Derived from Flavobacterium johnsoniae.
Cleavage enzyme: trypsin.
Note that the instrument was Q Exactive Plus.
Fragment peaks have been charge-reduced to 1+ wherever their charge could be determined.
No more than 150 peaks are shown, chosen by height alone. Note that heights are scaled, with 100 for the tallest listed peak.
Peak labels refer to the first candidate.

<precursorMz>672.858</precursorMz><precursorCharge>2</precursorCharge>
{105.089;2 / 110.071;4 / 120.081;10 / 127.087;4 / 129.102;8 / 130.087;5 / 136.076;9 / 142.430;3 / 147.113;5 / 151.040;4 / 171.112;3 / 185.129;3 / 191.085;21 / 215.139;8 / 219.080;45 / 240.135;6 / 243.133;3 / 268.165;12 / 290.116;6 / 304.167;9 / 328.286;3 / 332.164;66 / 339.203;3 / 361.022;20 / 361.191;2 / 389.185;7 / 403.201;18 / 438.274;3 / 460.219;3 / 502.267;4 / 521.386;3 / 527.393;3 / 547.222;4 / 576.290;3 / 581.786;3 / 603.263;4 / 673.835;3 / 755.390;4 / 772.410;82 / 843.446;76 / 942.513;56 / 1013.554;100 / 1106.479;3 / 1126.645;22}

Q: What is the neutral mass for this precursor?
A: That works out to 1343.701 Da: (m/z − 1.00728) × 2.

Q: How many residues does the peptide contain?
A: The peptide has 12 residues.

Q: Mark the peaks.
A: 576.290 y4, 772.410 y6 +PV, 843.446 y7 +A, 942.513 y8 +V, 1013.554 y9 +A, 1126.645 y10 +I, 219.080 b2 +M(ox)A, 332.164 b3 +I, 403.201 b4 +A, 502.267 b5 +V, 755.390 y6-17, 268.165 b3-64, 339.203 b4-64, 438.274 b5-64, 191.085 a2, 304.167 a3, 171.112 int(AV), 185.129 int(AI)

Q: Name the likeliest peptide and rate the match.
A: M(ox)AIAVAPVTNWR
Conf.: 0.99
Competing matches: none found

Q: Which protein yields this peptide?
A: S9 family peptidase (BKM63_08090, A0A1J7BVX4), residues 612 to 623; number of other genes with the same peptide: 1.